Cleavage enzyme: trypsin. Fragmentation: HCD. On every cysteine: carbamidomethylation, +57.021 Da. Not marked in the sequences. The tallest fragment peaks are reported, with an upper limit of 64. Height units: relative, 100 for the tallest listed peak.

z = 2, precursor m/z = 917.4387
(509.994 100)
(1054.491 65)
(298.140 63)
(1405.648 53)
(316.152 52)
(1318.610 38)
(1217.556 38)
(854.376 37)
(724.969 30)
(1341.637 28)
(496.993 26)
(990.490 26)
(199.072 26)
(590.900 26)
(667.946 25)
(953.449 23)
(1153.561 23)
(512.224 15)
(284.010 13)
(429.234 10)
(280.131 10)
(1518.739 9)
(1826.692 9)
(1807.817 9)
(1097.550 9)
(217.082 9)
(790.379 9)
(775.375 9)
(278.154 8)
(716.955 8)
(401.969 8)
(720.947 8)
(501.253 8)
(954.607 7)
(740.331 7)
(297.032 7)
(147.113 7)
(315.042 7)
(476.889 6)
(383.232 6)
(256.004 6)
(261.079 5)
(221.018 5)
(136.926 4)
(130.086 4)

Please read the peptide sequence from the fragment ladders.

Neutral mass 1832.863 Da (precursor m/z 917.4387, 2+).

y ions in order from the C-terminus, measured from water plus a proton (19.018):
y1 147.113: +128.095 = K
y2 278.154: +131.041 = M
y4 512.224: +234.070 = a gap that fits M(+15.99) + S (order open)
y6 740.331: +228.107 = a gap that fits D + L/I, or E + V, or M + P (order open)
y7 854.376: +114.045 = N
y8 953.449: +99.073 = V
y9 1054.491: +101.042 = T
y10 1217.556: +163.065 = Y
y11 1318.610: +101.054 = T
y12 1405.648: +87.038 = S
y13 1518.739: +113.091 = L/I
Difference between MH+ and the last y ion: 315.13 = a gap that fits E + W (order open)

b series from the N-terminal end, starting value H+ (1.007):
b2 217.082: +216.075 = a gap that fits D + T, or E + S (order open)
b3 316.152: +99.070 = V
b4 429.234: +113.082 = L/I

Putting the steps together: {216.075}VLSTYTVN{228.107}{234.070}MK. This is not a full sequence. Read L as L or I.

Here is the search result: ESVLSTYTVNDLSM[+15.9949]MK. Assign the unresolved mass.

ES accounts for the 216.075 gap (calc. 216.075).
DL accounts for the 228.107 gap (calc. 228.111).
SM[+15.9949] accounts for the 234.070 gap (calc. 234.067).
Peptide mass: 1832.854 Da (calculated).

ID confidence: 90%
Not ruled out: ESVLSTYTVNDLSMM[+15.9949]K	5%
Ion assignments for the first candidate: 130.086 y1-NH3, 147.113 y1, 199.072 b2-H2O, 217.082 b2, 278.154 y2, 298.140 b3-H2O, 316.152 b3, 429.234 b4, 512.224 y4, 740.331 y6, 790.379 y7-CH4SO, 854.376 y7, 953.449 y8, 990.490 y9-CH4SO, 1054.491 y9, 1153.561 y10-CH4SO, 1217.556 y10, 1318.610 y11, 1341.637 y12-CH4SO, 1405.648 y12, 1518.739 y13